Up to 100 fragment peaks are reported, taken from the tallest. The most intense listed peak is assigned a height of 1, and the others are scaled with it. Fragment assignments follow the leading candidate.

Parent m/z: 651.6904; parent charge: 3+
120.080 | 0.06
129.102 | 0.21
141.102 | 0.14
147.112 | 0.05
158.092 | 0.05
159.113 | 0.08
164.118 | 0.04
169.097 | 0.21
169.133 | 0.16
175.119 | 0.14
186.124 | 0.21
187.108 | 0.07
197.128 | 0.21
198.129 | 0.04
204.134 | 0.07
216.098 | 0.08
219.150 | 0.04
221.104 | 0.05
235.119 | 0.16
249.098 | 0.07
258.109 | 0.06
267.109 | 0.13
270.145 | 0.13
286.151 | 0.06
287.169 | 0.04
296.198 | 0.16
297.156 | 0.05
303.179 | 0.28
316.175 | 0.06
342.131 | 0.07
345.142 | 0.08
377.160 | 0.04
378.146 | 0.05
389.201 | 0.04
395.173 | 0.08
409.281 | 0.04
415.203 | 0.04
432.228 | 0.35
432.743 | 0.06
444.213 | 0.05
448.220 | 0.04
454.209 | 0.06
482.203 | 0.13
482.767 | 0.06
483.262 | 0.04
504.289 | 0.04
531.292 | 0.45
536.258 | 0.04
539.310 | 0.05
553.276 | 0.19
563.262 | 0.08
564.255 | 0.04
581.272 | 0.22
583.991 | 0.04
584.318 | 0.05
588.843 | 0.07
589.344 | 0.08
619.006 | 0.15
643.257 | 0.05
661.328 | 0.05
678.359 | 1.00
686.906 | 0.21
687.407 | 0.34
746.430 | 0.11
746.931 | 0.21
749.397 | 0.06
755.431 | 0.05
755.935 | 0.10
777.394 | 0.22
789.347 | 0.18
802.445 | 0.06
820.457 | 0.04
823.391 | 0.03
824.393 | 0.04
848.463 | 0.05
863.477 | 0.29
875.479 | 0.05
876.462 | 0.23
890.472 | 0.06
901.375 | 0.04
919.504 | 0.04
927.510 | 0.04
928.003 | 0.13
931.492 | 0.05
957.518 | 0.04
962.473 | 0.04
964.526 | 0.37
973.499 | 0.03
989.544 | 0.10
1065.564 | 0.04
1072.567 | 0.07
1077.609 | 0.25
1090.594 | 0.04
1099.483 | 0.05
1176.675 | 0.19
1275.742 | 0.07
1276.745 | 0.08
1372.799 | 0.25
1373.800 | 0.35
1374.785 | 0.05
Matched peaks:
m/z 120.080: imm F
m/z 158.092: y1-NH3
m/z 159.113: a2
m/z 169.097: b2-H2O
m/z 169.133: internal PV-CO
m/z 175.119: y1
m/z 187.108: b2
m/z 197.128: internal PV
m/z 216.098: internal SQ
m/z 235.119: internal HP
m/z 249.098: internal EH-H2O
m/z 258.109: internal QE
m/z 267.109: internal EH
m/z 286.151: y3-NH3
m/z 287.169: a3
m/z 296.198: internal PVV
m/z 297.156: b3-H2O
m/z 303.179: y3
m/z 345.142: internal SQE
m/z 389.201: b7++
m/z 409.281: internal PVVL
m/z 432.228: y4
m/z 444.213: b4
m/z 482.203: internal SQEH
m/z 482.767: y8++
m/z 531.292: y5
m/z 539.310: y9++
m/z 553.276: a5
m/z 563.262: b5-H2O
m/z 581.272: b5
m/z 588.843: y10++
m/z 589.344: y10++ isotope
m/z 661.328: y6-NH3
m/z 678.359: y6
m/z 686.906: y12++
m/z 687.407: y12++ isotope
m/z 746.430: y13-H2O++
m/z 749.397: a7
m/z 755.431: y13++
m/z 755.935: y13++ isotope
m/z 777.394: b7
m/z 848.463: a8
m/z 863.477: y7
m/z 875.479: y15-NH3++
m/z 876.462: b8
m/z 927.510: y16++
m/z 964.526: y8
m/z 989.544: b9
m/z 1077.609: y9
m/z 1090.594: b10
m/z 1176.675: y10
m/z 1275.742: y11
m/z 1276.745: y11 isotope
m/z 1372.799: y12
m/z 1373.800: y12 isotope
Best hit: VSQEHPVVLTK[Carbamidomethyl]FVEGAR 90%
Molecular formula: C87H141N25O26
Bond coverage: 14 of 16
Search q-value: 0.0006
Precursor neutral mass: 1952.049 Da
Order taken from the database: Q3-E4, G15-A16

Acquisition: Sample species: Mus musculus. Experimental condition: material: liver; extract: carbamyl-lysine peptide immunoenrichment. Proteins were cut into peptides with trypsin. Fragmentation was carried out by HCD, with Orbitrap Fusion Lumos as the instrument.